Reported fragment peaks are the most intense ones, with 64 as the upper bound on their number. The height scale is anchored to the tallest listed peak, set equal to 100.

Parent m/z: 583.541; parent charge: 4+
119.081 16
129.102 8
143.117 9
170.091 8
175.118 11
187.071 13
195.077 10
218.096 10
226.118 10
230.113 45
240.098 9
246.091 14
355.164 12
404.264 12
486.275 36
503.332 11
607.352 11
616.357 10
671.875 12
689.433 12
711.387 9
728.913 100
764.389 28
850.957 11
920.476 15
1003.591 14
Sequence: TQESGEQDPQEVGKESVVTKR, 90%
Bonds covered: 8 of 20; Stretches of unproven order: T1-Q2, E3-D8, P9-Q10, E11-V12, G13-E15, S16-V17, T19-K20
Matched peaks: y(1) = 175.118, y(3) = 404.264, y(4) = 503.332, y(6) = 689.433, y(9) = 1003.591, y(11) 2+ = 616.357, y(13) 2+ = 728.913, y(13) 3+ = 486.275, b(2) = 230.113, y(11)-H2O 2+ = 607.352, y(12)-NH3 2+ = 671.875, int GE = 187.071, int PQ = 226.118, int PQE = 355.164

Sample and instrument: The material is from Canis lupus familiaris. Serum-free media cleared by stepwise centrifugation and 0.22 µm filtration; sEVs pelleted by ultracentrifugation (P100); TCA precipitation; DTT/iodoacetic acid; trypsin; SCX and C18 tip cleanup; EASY-nLC 1200 with Q Exactive Plus, data-dependent MS/MS. The protease here was trypsin.